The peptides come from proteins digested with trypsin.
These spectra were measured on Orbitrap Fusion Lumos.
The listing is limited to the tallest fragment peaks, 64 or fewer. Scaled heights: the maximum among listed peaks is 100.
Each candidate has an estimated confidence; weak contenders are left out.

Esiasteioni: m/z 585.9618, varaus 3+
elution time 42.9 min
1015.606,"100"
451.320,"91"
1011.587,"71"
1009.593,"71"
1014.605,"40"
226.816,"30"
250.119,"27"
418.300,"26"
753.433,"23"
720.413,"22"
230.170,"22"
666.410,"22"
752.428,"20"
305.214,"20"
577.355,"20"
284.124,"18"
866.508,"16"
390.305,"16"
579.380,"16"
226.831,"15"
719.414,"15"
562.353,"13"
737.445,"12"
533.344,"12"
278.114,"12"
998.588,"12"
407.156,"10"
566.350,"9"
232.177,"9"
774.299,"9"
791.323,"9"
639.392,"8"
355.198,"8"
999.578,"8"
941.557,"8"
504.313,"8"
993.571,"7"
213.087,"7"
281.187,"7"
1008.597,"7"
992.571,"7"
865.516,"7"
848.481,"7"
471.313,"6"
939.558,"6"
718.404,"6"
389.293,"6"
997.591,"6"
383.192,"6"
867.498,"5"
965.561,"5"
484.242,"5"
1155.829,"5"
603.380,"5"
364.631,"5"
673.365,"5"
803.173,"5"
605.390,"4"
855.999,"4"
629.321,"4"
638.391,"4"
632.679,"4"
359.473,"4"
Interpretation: NYETPDAVEASQK[+304.2071]
Confidence: 0.99
Modifications: a TMTpro tag on K13; Chemical formula: C69[13C]7H119N17[15N]2O28; Neutral mass: 1754.864 Da; Residues the ladder does not order: N1-Y2, T4-A7, V8-E9
Identified fragments:
a2	250.119
b2	278.114
PDA internal	284.124
whole tag	305.214
PDAV internal	383.192
b3	407.156
y1	451.320
y2-NH3	562.353
y2	579.380
y3	666.410
y4	737.445
b7-NH3	774.299
b7	791.323
y5-H2O	848.481
y6	965.561